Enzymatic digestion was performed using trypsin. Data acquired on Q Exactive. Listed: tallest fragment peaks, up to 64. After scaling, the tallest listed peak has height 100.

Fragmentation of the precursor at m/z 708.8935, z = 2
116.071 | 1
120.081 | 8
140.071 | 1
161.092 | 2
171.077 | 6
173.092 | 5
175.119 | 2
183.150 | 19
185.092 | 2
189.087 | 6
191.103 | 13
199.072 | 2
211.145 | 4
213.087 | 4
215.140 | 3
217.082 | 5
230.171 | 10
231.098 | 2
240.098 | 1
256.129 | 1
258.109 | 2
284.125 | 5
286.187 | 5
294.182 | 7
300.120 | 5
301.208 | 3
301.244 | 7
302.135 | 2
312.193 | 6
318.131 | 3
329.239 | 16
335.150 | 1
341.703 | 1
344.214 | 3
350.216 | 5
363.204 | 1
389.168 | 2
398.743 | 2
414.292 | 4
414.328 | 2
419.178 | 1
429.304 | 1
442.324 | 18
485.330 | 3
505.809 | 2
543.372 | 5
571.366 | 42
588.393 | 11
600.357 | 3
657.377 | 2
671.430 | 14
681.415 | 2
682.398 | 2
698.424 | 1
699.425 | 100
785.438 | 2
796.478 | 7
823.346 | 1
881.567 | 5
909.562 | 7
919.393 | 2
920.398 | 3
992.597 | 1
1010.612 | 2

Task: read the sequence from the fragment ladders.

The precursor, m/z 708.8935 with charge state 2+, has neutral mass 1415.772 Da.

b series, N-terminal residue first, counted from a proton (1.007):
b1 329.239: +328.232 = V with the terminal +229.16
b2 442.324: +113.085 = L/I
b3 571.366: +129.042 = E
b4 699.425: +128.059 = Q
b5 796.478: +97.053 = P
b6 909.562: +113.084 = L/I
b7 1010.612: +101.050 = T
Final b -> MH+ less water: 388.16 = a gap, not read here

What the steps support is (+229.16)-VLEQPLT[gap 388.16]; they leave the rest open. Read L as L or I.

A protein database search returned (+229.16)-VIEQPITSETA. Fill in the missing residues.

388.16: SETA, 388.159 by calculation
Peptide mass: 1415.771 Da (calculated).

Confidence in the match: high, 99%
Peak annotations: y2 at 191.103 | b1 at 329.239 | b2 at 442.324 | b3 at 571.366 | b4 at 699.425 | b5 at 796.478 | b6 at 909.562 | b7 at 1010.612 | y2-H2O at 173.092 | y3-H2O at 302.135 | y4-H2O at 389.168 | b4-H2O at 681.415 | b4-NH3 at 682.398 | b7-H2O at 992.597 | a1 at 301.244 | a2 at 414.328 | a3 at 543.372 | a4 at 671.430 | a6 at 881.567 | TS-CO internal at 161.092 | TS-H2O internal at 171.077 | PI-CO internal at 183.150 | TS internal at 189.087 | SE-H2O internal at 199.072 | PI internal at 211.145 | ET-H2O internal at 213.087 | IT internal at 215.140 | SE internal at 217.082 | ET internal at 231.098 | EQ-H2O internal at 240.098 | EQ internal at 258.109 | PIT-H2O internal at 294.182 | TSE-H2O internal at 300.120 | PIT internal at 312.193 | TSE internal at 318.131 | TSET internal at 419.178 | tag ion at 230.171